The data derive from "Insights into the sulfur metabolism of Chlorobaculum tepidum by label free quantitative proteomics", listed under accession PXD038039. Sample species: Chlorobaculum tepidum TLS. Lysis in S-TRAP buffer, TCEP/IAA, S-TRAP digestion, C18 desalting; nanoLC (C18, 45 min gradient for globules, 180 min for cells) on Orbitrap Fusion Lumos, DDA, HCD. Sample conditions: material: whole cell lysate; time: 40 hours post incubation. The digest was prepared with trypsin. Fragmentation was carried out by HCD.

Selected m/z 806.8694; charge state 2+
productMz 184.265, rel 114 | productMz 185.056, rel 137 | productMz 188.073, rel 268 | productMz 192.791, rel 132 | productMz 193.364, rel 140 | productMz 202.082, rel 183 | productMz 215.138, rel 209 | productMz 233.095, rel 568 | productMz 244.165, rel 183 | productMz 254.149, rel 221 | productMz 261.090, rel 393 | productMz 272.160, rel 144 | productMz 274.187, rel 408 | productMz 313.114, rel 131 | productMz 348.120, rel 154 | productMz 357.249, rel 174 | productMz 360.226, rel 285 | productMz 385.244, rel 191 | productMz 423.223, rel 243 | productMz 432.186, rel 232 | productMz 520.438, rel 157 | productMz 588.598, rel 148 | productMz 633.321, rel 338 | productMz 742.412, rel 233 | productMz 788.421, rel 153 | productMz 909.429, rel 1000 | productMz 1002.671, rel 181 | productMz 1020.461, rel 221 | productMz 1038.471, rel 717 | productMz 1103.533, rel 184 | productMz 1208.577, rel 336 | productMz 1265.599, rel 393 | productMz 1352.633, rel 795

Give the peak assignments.
y2 at 274.187 | y5 at 633.321 | y7 at 909.429 | y8 at 1038.471 | y10 at 1208.577 | y11 at 1265.599 | y12 at 1352.633 | b2 at 261.090 | b3 at 348.120 | y8-H2O at 1020.461 | a2 at 233.095 | int SGG at 202.082

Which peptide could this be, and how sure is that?
MESGGLEFETEEVR
P(correct): 0.90

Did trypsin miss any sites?
There are none.

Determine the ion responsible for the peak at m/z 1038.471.
Identity of m/z 1038.471: y8 - the last 8 residues (EFETEEVR), charge 1+.

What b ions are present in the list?
b2 and b3.

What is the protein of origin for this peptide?
Ribonuclease R (rnr, Q8KF23), residues 406 to 419.